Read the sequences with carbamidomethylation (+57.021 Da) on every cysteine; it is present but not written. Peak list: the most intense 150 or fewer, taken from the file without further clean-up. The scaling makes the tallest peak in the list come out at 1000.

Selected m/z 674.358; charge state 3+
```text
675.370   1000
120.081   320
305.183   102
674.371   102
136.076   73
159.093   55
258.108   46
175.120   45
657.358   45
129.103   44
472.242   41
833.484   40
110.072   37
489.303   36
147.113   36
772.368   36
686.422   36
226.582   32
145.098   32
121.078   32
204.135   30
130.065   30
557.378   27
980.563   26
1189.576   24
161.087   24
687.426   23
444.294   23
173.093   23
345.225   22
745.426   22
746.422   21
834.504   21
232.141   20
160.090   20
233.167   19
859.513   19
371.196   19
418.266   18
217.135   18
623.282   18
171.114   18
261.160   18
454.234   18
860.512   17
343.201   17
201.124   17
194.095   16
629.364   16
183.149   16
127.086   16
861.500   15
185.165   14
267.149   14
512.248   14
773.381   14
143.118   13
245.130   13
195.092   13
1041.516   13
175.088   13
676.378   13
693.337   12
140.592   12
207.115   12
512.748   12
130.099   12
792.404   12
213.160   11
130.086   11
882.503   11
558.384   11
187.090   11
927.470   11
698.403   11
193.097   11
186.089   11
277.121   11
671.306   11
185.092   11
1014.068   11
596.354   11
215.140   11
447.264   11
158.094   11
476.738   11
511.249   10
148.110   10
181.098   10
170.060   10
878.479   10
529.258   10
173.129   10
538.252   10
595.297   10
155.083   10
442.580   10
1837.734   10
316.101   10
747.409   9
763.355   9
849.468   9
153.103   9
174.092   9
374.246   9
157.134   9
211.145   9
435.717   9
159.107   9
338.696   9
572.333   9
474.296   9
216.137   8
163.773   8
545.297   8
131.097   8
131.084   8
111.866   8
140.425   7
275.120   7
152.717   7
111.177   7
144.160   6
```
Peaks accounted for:
y1 +R	175.12
y2 +G	232.14
y3 +L	345.23
y4 +V	444.29
y5 +L	557.38
y6 +E	686.42
y7 +F	833.48
y8 +F	980.56
b6	772.37
y1-NH3	158.09
b3-H2O++	175.09
b9-H2O++	512.25
immonium H	110.07
immonium F	120.08
immonium Y	136.08
b9-H2O++ M+1	512.75
y5 M+1	558.38
y6 M+1	687.43
Top candidate: TQHYELPTAFFELVLGR [secure]
Modified residues: none
Formula: C95H141N23O26
Stretches of unproven order: T1-L6, P7-A9

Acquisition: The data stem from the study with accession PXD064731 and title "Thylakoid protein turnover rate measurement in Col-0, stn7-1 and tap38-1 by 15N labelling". Sample origin: Arabidopsis thaliana. Conditions of this sample: strain: Col-0; genotype: wild type; treatment: 15N metabolic labelling. Proteolytic enzyme: trypsin. Precursors were fragmented using HCD; instrument: Orbitrap Exploris 240.